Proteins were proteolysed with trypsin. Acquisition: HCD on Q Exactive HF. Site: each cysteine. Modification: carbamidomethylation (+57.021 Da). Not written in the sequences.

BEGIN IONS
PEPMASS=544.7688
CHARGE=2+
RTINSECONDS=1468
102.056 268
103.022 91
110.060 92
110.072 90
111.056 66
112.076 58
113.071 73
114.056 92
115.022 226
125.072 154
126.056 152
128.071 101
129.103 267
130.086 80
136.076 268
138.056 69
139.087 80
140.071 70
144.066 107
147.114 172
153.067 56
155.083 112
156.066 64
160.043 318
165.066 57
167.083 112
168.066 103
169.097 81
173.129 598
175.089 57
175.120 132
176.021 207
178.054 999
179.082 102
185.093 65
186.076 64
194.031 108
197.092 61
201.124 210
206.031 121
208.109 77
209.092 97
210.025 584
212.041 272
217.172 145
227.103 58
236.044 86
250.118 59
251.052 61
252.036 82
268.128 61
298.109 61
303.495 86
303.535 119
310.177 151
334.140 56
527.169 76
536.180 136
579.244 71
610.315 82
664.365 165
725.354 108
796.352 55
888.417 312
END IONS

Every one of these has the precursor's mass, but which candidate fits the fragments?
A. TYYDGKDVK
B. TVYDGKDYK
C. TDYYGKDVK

Candidate B, TVYDGKDYK. Matches among the b and y ions: 1 for A, 6 for B and 1 for C.

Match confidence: 0.98
Labelled peaks: 147.114 y1, 310.177 y2, 610.315 y5, 725.354 y6, 888.417 y7, 201.124 b2, 129.103 y1-H2O, 130.086 y1-NH3, 173.129 a2, 136.076 imm Y